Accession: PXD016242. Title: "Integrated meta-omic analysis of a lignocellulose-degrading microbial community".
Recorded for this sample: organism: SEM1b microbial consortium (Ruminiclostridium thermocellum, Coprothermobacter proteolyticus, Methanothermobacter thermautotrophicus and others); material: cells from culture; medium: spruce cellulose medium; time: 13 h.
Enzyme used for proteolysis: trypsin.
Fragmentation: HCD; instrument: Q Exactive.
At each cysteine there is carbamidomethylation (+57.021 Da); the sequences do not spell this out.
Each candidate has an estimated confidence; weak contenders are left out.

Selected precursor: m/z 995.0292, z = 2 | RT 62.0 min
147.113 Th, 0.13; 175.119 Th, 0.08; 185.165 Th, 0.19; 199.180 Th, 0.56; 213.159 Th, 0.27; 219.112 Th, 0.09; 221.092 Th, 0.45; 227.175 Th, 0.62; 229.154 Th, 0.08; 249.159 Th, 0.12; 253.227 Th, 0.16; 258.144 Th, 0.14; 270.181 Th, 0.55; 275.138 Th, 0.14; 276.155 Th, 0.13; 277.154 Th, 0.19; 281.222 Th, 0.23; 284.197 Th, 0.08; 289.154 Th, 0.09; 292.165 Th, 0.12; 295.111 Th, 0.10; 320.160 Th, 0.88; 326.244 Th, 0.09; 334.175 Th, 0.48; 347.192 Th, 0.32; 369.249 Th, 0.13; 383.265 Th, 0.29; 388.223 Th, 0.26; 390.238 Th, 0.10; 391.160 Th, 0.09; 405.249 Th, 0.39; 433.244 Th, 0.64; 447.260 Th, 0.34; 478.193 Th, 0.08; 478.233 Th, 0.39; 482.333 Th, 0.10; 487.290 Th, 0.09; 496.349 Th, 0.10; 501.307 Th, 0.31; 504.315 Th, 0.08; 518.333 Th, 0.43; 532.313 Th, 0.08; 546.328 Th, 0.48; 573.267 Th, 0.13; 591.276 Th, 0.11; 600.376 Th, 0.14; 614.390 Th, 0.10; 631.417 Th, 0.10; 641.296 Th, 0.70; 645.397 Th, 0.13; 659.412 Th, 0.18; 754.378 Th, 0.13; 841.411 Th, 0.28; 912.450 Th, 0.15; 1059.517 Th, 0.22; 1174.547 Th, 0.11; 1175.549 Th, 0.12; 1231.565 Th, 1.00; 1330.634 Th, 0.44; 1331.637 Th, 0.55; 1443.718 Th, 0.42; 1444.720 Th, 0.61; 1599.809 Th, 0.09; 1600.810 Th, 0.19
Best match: LLYGVLVGDFASIYMAEK - 99%
PTMs: none; Precursor error: +5.5 ppm; Intensity explained: 78%; Cleavages seen: 16 of 17; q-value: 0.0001; Taxon: Coprothermobacter proteolyticus; Measured neutral mass: 1988.044 Da; Stretches of unproven order: none
Peak annotations: 147.11 = y1, 276.16 = y2, 347.19 = y3, 478.23 = y4, 641.30 = y5, 754.38 = y6, 841.41 = y7, 912.45 = y8, 1059.52 = y9, 1174.55 = y10, 1231.57 = y11, 1330.63 = y12, 1443.72 = y13, 1599.81 = y15, 227.18 = b2, 390.24 = b3, 447.26 = b4, 546.33 = b5, 659.41 = b6, 258.14 = y2-H2O, 199.18 = a2, 518.33 = a5, 631.42 = a6, 185.17 = int(VL-CO), 213.16 = int(VL), 219.11 = int(FA), 221.09 = int(YG), 249.16 = int(LY-CO), 270.18 = int(GVL), 277.15 = int(LY), 295.11 = int(YM), 320.16 = int(YGV), 334.18 = int(LYG), 369.25 = int(GVLV), 391.16 = int(GDFA), 433.24 = int(LYGV), 1175.55 = y10 isotope, 1331.64 = y12 isotope, 1444.72 = y13 isotope